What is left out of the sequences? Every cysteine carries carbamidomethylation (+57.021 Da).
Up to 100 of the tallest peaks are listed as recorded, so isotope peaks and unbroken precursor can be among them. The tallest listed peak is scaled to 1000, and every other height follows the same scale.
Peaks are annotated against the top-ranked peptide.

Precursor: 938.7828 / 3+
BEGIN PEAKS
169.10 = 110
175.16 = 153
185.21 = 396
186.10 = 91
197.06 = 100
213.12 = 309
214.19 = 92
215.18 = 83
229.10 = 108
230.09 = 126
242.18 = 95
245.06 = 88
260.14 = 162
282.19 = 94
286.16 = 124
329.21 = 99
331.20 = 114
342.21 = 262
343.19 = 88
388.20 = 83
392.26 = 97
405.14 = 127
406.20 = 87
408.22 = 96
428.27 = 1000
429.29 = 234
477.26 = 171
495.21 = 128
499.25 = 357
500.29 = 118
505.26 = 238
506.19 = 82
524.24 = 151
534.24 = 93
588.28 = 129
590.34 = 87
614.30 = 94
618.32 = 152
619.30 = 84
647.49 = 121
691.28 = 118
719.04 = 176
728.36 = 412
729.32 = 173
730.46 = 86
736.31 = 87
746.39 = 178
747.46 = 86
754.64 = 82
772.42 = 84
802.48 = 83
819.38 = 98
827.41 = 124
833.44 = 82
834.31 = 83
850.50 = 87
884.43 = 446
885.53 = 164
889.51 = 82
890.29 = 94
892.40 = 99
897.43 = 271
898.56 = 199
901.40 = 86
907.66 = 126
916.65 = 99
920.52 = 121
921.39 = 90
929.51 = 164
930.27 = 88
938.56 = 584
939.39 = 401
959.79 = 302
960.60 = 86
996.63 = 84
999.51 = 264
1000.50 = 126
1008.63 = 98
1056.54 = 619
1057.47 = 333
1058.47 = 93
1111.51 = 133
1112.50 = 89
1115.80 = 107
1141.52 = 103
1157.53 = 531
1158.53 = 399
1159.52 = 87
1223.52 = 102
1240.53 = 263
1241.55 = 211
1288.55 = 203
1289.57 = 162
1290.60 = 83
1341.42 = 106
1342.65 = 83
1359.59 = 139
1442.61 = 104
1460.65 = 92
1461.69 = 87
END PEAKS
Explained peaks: 260.14 is y2; 331.20 is y3; 428.27 is y4; 499.25 is y5; 614.30 is y6; 728.36 is y7; 827.41 is y8; 884.43 is y9; 999.51 is y10; 1056.54 is y11; 1157.53 is y12; 1288.55 is y13; 1359.59 is y14; 1460.65 is y15; 213.12 is b2; 342.21 is b3; 505.26 is b4; 618.32 is b5; 834.31 is b7; 242.18 is y2-H2O; 1223.52 is b10-H2O; 185.21 is a2; 477.26 is a4; 590.34 is a5; 429.29 is y4 M+1; 500.29 is y5 M+1; 506.19 is b4 M+1; 885.53 is y9 M+1; 1000.50 is y10 M+1; 1057.47 is y11 M+1; 1289.57 is y13 M+1; 1461.69 is y15 M+1
Suggested sequence: IVEYLQ[Deamidated]SYDEITAMTGDGVNDAPALK, probability 50%; or IVEYLQSYDEITAMTGDGVNDAPALK isolated at M+1, probability 35%; or something else, probability 15%
Deamidation and a 13C precursor both add about 1 Da.
Protein match: Sarcoplasmic/endoplasmic reticulum calcium ATPase 1 (ATP2A1, O14983) | Measured neutral mass: 2813.327 Da

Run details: This one is from Homo sapiens. The sample: material: skeletal muscle biopsy; clinical group: healthy (no neuromuscular disorder); extract: whole tissue protein lysate, tryptic digest. The protease here was trypsin. Recorded with HCD fragmentation (instrument: Orbitrap Fusion Lumos). Expect fragment mass errors of up to 0.5 m/z.